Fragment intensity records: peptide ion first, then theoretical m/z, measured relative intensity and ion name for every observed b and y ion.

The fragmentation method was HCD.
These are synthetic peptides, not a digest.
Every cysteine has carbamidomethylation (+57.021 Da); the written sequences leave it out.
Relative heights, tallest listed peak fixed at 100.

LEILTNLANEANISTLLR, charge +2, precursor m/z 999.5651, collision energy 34
175.119 33 y1
243.134 92 b2
288.203 8 y2
356.218 31 b3
401.287 5 y3
469.302 5 b4
502.335 5 y4
570.350 2 b5
589.367 22 y5
702.451 10 y6
797.477 3 b7
816.494 12 y7
887.531 33 y8
1016.573 21 y9
1130.616 52 y10
1201.654 100 y11
1314.738 25 y12
1428.781 36 y13
1529.828 40 y14
1642.912 10 y15

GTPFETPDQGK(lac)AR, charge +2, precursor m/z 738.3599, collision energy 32
159.076 5 b2
175.119 6 y1
256.129 5 b3
403.198 2 b4
422.220 7 y7^2
446.272 1 y3
472.743 5 y8^2
503.294 5 y4
532.240 5 b5
610.799 1 y10^2
615.786 1 b11^2
631.352 27 y5
633.288 3 b6
659.325 48 y11^2
746.379 5 y6
843.432 100 y7
944.480 36 y8
1030.448 2 b10
1073.522 25 y9
1220.591 15 y10
1230.564 1 b11
1317.643 8 y11

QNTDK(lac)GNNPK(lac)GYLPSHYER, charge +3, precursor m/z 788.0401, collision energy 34
175.119 14 y1
243.109 6 b2
302.646 4 y4^2
304.162 3 y2
344.156 2 b3
346.162 3 y5^2
394.688 15 y6^2
451.230 7 y7^2
459.183 3 b4
467.225 7 y3
472.707 2 b8^2
561.272 2 y9^2
604.284 7 y4
659.299 2 b5
661.330 3 y10^2
691.316 8 y5
709.857 27 y11^2
716.321 2 b6
766.878 2 y12^2
788.369 100 y6
852.410 4 y14^2
901.453 24 y7
944.407 4 b8
952.469 4 y15^2
1041.460 6 b9
1064.516 15 y8
1121.537 77 y9
1321.654 8 y10
1418.706 17 y11

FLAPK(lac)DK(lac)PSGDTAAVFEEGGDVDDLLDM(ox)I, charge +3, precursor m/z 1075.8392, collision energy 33
261.160 94 b2
332.197 64 b3
629.366 27 b5
701.348 26 b12^2
944.509 100 b7
1128.594 20 b9
1472.727 21 b13
1543.764 22 b14
1642.832 24 b15